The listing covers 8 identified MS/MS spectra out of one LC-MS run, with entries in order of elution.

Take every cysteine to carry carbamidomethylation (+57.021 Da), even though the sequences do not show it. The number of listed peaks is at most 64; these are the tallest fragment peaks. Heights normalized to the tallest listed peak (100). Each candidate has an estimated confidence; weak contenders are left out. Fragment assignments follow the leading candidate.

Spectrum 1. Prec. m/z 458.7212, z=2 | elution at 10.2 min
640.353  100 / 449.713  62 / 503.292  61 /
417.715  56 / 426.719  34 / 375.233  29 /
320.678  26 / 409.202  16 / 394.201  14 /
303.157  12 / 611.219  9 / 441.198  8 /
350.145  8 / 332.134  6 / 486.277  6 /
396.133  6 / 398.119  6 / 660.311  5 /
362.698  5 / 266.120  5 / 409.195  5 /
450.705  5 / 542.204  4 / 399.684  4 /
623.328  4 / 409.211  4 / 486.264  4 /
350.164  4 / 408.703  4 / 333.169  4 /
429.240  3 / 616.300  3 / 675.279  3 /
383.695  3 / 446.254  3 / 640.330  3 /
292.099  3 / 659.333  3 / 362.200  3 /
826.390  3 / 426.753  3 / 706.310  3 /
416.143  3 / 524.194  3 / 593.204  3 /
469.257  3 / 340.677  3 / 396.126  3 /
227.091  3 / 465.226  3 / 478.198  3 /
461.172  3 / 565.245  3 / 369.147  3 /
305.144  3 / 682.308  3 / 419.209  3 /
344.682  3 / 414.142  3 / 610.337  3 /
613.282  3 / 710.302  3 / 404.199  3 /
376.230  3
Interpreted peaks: 320.678 [y5 2+]; 350.145 [b3-CH4SO]; 362.200 [y6-CH4SO 2+]; 375.233 [y3]; 394.201 [y6 2+]; 396.133 [b3-H2O]; 414.142 [b3]; 426.719 [precursor-CH4SO 2+]; 449.713 [precursor-H2O 2+]; 486.264 [y4-NH3]; 503.292 [y4]; 524.194 [b4-H2O]; 542.204 [b4]; 611.219 [b5-H2O]; 623.328 [y5-NH3]; 640.353 [y5]
Best match: EM(ox)HQSIR 99%
Share of listed intensity explained: 60%
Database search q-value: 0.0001
Neutral mass: 915.428 Da

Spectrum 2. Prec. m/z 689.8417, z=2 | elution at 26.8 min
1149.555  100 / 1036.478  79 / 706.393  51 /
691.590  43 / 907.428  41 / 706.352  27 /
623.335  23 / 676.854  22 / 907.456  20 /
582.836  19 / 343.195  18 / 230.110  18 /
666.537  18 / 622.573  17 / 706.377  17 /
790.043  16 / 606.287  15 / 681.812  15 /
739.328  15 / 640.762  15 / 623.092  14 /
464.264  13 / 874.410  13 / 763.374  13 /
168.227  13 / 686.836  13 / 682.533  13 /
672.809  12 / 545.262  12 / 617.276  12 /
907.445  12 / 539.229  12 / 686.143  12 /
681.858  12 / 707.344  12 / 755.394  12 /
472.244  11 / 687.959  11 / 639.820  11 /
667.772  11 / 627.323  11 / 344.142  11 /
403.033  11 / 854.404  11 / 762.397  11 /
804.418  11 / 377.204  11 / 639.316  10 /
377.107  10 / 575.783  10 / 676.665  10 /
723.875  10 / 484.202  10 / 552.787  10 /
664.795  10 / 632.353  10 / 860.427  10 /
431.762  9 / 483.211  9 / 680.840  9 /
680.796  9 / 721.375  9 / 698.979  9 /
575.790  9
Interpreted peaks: 230.110 [b2]; 343.195 [b3]; 377.204 [y3]; 472.244 [b4]; 639.316 [y11 2+]; 639.820 [y11 2+ isotope]; 680.840 [precursor-H2O 2+]; 755.394 [b7-H2O]; 907.445 [y8]; 1036.478 [y9]; 1149.555 [y10]
Best match: TQIESTLNDTEK 90%
Share of listed intensity explained: 27%
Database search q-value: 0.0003
Neutral mass: 1377.669 Da

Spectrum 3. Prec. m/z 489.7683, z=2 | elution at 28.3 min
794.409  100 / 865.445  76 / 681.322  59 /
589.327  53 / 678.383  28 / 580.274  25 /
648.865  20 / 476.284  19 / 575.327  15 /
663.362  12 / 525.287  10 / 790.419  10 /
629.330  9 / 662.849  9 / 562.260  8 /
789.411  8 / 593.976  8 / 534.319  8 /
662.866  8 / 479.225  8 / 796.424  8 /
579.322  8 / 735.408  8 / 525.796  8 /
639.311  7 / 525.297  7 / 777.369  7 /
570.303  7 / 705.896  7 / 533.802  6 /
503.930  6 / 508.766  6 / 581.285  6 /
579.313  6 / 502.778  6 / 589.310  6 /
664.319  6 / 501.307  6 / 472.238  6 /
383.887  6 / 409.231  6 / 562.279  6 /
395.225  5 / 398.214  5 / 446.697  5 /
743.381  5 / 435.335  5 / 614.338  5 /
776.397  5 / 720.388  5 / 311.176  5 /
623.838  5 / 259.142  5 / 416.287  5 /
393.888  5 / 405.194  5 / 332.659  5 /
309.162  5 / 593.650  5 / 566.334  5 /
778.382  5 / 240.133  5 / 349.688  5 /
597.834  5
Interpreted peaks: 479.225 [y4]; 562.260 [y5-H2O]; 580.274 [y5]; 681.322 [y6]; 776.397 [y7-H2O]; 777.369 [y7-NH3]; 794.409 [y7]; 865.445 [y8]
Best match: IAITTMNSK 99%
Share of listed intensity explained: 39%
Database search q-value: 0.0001
Neutral mass: 977.522 Da

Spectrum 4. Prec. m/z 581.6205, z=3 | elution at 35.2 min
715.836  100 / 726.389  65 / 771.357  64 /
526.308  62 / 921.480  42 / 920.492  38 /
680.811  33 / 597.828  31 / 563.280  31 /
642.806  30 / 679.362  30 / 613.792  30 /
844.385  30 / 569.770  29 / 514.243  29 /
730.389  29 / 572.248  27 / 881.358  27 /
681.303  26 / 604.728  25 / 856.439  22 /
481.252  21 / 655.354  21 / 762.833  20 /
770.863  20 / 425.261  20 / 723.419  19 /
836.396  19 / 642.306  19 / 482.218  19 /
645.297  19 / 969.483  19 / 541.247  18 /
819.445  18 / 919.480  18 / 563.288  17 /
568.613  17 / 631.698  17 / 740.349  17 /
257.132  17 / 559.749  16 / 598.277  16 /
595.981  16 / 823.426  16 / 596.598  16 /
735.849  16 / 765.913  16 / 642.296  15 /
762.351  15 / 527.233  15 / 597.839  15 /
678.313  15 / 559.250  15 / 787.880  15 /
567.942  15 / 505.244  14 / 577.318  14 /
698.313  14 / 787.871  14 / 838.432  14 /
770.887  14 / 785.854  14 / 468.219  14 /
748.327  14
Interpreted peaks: 425.261 [y3]; 526.308 [y4]; 541.247 [y9-NH3 2+]; 613.792 [y11 2+]; 642.306 [y12 2+]; 655.354 [y5]; 715.836 [y13 2+]; 726.389 [y6]; 770.863 [y14-H2O 2+]; 771.357 [y14-NH3 2+]; 836.396 [y15 2+]; 969.483 [y8]
Best match: AIQFGGAENEAETLHR 99%
Share of listed intensity explained: 30%
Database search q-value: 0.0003
Neutral mass: 1741.840 Da

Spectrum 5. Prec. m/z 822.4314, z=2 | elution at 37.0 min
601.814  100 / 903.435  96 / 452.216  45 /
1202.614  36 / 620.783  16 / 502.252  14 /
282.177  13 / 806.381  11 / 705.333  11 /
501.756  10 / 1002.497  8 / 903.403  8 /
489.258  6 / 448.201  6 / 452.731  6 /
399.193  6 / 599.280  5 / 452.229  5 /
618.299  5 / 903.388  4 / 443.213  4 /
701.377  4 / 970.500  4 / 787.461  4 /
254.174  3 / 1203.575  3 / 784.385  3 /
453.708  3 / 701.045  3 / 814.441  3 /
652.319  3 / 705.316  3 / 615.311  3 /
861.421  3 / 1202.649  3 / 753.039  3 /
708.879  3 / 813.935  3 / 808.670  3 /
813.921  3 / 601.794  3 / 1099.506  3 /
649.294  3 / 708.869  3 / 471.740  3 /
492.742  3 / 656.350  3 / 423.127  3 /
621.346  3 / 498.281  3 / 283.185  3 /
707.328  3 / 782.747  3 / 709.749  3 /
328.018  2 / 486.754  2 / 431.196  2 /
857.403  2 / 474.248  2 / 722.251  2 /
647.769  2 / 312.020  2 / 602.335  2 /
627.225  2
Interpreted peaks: 448.201 [y4]; 615.311 [b5]; 656.350 [b11 2+]; 787.461 [y7]; 813.921 [precursor-NH3 2+]; 857.403 [b7]; 970.500 [b8]
Best match: TREEVNQLIIDADK 90%
Share of listed intensity explained: 5%
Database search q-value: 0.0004
Neutral mass: 1642.848 Da

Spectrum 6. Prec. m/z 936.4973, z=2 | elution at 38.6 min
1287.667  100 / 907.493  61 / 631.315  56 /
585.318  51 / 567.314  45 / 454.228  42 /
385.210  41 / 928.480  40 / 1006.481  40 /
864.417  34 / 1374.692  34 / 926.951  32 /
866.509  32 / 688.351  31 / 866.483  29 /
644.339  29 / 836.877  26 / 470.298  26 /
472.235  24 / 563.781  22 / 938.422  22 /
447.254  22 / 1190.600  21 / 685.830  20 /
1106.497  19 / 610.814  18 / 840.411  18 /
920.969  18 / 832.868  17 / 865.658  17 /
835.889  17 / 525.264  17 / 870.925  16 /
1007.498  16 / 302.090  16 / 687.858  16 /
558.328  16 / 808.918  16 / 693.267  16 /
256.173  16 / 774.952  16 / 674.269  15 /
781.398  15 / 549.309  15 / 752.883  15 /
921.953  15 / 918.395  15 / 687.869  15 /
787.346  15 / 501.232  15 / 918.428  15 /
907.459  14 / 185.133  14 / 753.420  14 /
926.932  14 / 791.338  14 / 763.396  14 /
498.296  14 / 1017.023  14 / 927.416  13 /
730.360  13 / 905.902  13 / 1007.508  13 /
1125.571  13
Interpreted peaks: 385.210 [b4]; 470.298 [a5]; 498.296 [b5]; 567.314 [b6-H2O]; 585.318 [b6]; 644.339 [y13 2+]; 687.858 [y14 2+]; 753.420 [b8]; 808.918 [y16 2+]; 864.417 [y8]; 866.509 [b9]; 918.428 [y9-NH3]; 1006.481 [y10]; 1190.600 [y12]; 1287.667 [y13]; 1374.692 [y14]
Best match: IAAELSPALAASNQTATSR 90%
Share of listed intensity explained: 35%
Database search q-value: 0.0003
Neutral mass: 1870.980 Da

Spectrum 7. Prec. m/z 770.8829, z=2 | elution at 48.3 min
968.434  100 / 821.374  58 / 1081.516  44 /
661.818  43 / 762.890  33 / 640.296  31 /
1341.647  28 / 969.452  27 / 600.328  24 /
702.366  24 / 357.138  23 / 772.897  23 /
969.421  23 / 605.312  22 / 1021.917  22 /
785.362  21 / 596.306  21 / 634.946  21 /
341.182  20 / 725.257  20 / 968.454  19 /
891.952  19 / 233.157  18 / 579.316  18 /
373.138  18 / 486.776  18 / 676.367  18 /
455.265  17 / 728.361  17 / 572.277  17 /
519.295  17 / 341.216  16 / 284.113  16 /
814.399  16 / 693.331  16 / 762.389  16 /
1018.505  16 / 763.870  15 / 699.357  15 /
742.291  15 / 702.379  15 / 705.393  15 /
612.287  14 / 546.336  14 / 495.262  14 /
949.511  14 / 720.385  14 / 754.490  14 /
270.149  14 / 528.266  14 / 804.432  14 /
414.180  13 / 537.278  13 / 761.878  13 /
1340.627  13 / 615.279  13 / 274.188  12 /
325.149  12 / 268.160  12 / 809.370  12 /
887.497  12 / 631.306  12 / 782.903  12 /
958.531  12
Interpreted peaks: 270.149 [b3-H2O]; 341.182 [b4-H2O]; 661.818 [y12-H2O 2+]; 702.379 [b7-H2O]; 720.385 [b7]; 761.878 [precursor-H2O 2+]; 821.374 [y7]; 968.434 [y8]; 1081.516 [y9]; 1340.627 [y12]
Best match: TVSATLFEDPEGFK 90%
Share of listed intensity explained: 26%
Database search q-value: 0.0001
Neutral mass: 1539.751 Da

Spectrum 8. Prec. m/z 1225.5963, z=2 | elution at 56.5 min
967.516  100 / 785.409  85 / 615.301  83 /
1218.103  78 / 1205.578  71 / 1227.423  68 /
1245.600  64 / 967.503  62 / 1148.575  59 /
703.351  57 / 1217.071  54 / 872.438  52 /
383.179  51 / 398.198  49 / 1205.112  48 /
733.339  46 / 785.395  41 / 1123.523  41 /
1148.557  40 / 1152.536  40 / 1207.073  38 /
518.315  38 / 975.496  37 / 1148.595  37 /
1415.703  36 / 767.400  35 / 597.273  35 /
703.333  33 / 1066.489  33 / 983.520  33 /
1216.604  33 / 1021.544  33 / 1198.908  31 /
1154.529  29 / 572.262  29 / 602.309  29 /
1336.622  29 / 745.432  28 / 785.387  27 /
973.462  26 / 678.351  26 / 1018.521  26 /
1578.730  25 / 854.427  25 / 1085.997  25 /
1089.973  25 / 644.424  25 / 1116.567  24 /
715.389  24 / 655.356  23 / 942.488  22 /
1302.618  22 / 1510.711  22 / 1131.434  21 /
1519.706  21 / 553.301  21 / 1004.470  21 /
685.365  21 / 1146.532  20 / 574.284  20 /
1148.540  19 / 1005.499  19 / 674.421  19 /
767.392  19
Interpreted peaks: 602.309 [y6]; 615.301 [b6]; 703.351 [y7]; 733.339 [y14 2+]; 767.392 [b8-H2O]; 785.409 [b8]; 854.427 [b9-H2O]; 872.438 [b9]; 967.516 [b10-H2O]; 1148.557 [y11]; 1152.536 [y23-NH3 2+]; 1205.578 [y12]; 1216.604 [precursor-H2O 2+]; 1217.071 [precursor-NH3 2+]; 1245.600 [b12]; 1302.618 [b13]; 1336.622 [y13]; 1578.730 [y15]
Best match: EVSDAIVASIEMGPSNFTPTDAAK 90%
Share of listed intensity explained: 37%
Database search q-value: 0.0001
Neutral mass: 2449.178 Da

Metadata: Derived from Candidatus Lokiarchaeum ossiferum. The study asks which proteins interact with the archaeal actin homologue (Lokiactin) in the Asgard archaeon Candidatus Lokiarchaeum ossiferum, as part of work on actin-dependent protrusion dynamics and crawling motility. Formaldehyde-crosslinked enrichment cultures were lysed, and Lokiactin complexes were immunoprecipitated with an anti-Lokiactin antibody, with IgG beads as the negative control, in replicate pull-downs. Conditions of this sample: material: formaldehyde-crosslinked cell lysate; treatment: anti-Lokiactin antibody pull-down; extract: immunoprecipitation, on-bead digest. Enzyme used for proteolysis: trypsin. These spectra were measured on timsTOF HT.